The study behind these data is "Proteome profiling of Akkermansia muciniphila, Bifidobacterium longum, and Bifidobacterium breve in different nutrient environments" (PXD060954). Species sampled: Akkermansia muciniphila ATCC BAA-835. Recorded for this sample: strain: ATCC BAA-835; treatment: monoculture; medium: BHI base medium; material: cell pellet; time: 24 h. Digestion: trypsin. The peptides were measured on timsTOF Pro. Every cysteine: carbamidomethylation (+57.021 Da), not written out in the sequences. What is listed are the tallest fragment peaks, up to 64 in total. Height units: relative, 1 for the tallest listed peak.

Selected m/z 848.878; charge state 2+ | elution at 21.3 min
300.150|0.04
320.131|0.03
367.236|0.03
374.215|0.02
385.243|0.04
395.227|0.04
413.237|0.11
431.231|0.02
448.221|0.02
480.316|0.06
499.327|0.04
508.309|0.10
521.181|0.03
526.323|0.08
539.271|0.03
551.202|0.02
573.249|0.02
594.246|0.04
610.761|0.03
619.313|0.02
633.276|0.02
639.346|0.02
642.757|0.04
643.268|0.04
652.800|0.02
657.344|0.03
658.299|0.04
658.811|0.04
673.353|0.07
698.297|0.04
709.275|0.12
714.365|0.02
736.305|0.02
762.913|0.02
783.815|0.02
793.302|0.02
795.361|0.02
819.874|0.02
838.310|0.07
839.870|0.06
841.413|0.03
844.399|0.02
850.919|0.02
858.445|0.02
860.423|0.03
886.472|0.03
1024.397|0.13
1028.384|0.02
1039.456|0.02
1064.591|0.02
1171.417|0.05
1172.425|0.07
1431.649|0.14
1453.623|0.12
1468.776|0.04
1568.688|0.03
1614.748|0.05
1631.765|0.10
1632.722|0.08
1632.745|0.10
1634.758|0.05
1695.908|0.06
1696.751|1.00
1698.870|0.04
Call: ELGLIM(+15.99)WEDCGMAR (confidence 99%)
PTMs: oxidation on M6
Molecular formula: C71H113N19O23S3
Theoretical neutral mass: 1695.7419 Da
Intensity explained: 30%
Protein: succinate dehydrogenase (Amuc_0985, B2UQS9)
Taxon: Akkermansia muciniphila
Neutral mass: 1695.741 Da
Matched peaks:
594.25 → y5
709.28 → y6
838.31 → y7
1024.40 → y8
1171.42 → y9
642.76 → y10 2+
300.15 → b3
413.24 → b4
526.32 → b5
673.35 → b6
610.76 → y10-CH4SO 2+
395.23 → b4-H2O
508.31 → b5-H2O
841.41 → b7-H2O
385.24 → a4
839.87 → prec-H2O 2+
431.23 → internal GLIM(+15.99)
1172.43 → y9 iso1